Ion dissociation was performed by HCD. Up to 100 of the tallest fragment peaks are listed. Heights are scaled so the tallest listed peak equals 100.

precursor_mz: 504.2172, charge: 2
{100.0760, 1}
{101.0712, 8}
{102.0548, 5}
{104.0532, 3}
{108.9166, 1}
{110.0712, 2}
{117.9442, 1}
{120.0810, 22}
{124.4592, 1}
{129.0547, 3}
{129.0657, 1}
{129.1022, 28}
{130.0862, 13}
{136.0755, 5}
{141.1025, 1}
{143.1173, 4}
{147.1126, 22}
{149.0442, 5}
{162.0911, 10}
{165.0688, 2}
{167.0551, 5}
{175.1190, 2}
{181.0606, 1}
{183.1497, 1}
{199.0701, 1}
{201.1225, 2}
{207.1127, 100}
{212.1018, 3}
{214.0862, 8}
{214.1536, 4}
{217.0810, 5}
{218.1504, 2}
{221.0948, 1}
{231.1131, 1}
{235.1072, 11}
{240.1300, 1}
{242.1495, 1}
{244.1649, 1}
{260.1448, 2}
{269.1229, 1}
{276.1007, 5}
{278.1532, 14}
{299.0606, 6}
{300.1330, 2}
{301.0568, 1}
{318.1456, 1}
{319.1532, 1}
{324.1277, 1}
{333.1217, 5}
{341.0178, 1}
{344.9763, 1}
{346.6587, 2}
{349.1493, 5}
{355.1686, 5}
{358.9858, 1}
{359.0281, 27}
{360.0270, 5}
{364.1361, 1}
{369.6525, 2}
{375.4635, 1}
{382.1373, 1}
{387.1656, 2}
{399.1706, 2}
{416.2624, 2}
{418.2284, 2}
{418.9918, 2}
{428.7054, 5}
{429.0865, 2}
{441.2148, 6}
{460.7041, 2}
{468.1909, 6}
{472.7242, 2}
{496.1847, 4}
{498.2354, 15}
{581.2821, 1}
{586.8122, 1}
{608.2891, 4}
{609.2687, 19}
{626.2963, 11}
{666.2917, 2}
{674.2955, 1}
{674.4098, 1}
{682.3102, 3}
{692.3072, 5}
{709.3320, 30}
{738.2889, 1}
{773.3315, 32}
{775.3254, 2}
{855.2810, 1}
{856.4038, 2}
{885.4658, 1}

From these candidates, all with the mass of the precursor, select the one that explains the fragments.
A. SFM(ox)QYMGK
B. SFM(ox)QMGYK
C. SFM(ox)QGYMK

C (SFM(ox)QGYMK).

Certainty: 0.90
Peak labels:
- 101.07: imm(Q)
- 104.05: imm(M)
- 120.08: imm(F)
- 129.10: y1-H2O
- 130.09: y1-NH3
- 136.08: imm(Y)
- 147.11: y1
- 207.11: a2
- 235.11: b2
- 260.14: y2-H2O
- 276.10: internal-M(ox)Q
- 278.15: y2
- 318.15: b3-CH4SO
- 333.12: internal-M(ox)QG
- 349.15: internal-QGY
- 355.17: y6-CH4SO²⁺
- 364.14: b3-H2O
- 382.14: b3
- 387.17: y6²⁺
- 428.71: y7-CH4SO²⁺
- 441.21: y3
- 460.70: y7²⁺
- 496.18: internal-M(ox)QGY
- 498.24: y4
- 609.27: y5-NH3
- 626.30: y5
- 666.29: b6-CH4SO
- 709.33: y6-CH4SO
- 773.33: y6
- 856.40: y7-CH4SO